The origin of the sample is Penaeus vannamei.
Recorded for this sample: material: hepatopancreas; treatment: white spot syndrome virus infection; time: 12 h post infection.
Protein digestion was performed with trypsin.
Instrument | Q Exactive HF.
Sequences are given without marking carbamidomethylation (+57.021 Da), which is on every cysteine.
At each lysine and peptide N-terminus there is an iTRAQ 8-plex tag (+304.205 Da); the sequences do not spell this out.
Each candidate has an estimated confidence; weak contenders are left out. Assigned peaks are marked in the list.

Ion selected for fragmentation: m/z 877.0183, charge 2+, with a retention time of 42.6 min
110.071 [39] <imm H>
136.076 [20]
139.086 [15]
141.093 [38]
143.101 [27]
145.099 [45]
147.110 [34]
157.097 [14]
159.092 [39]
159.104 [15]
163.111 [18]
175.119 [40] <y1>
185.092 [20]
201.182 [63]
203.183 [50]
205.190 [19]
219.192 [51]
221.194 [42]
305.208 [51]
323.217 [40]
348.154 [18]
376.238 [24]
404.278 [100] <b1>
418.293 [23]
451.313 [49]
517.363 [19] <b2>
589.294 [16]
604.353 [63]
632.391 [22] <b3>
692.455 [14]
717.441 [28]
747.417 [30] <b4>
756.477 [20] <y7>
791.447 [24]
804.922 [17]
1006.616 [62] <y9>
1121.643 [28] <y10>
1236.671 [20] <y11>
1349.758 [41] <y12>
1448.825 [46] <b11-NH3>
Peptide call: VIDDHLAVQGIIR (secure, 99%)
Precursor mass error: +1.1 ppm | Share of listed intensity explained: 35% | Bonds covered: 6 of 12 | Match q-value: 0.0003 | Species: Penaeus vannamei | Measured neutral mass: 1752.022 Da